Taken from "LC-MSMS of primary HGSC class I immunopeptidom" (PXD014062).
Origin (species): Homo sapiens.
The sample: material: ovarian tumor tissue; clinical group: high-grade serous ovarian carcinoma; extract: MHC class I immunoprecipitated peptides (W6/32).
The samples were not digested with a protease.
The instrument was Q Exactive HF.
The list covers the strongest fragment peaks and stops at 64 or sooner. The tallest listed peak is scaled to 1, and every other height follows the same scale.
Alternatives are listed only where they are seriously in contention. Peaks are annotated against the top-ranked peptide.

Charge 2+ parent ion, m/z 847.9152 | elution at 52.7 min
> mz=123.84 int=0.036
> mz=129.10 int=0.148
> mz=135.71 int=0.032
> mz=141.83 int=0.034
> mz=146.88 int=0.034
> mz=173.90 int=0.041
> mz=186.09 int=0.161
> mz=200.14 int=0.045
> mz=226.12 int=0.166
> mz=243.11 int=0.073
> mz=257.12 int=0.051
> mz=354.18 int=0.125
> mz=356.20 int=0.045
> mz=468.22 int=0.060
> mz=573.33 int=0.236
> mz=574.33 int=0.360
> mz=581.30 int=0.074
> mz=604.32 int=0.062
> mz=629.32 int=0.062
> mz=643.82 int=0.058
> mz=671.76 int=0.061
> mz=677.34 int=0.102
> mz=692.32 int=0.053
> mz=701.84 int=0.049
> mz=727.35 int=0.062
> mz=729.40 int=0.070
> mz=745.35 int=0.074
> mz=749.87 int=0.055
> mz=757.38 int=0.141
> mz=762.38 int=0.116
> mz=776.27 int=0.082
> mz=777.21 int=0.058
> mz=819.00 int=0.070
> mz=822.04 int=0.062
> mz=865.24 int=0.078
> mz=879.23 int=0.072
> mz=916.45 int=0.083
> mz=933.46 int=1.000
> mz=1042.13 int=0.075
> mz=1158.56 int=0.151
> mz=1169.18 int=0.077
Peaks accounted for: 762.38: y6, 186.09: b2, 257.12: b3, 354.18: b4, 604.32: b6, 933.46: b10, 643.82: b13^2+, 757.38: b15^2+, 745.35: y6-NH3, 692.32: b14-NH3^2+, 226.12: int(QP), 243.11: int(QN), 468.22: int(PQQN)
Candidates:
  GQAPHLGSGQPQQNLY (prob. 99%)
Mods: none
Formula: C73H111N23O24
Explained intensity: 48%
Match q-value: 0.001
From protein: Ataxin-2-like protein (ATXN2L, Q8WWM7)
Protein positions: 899-914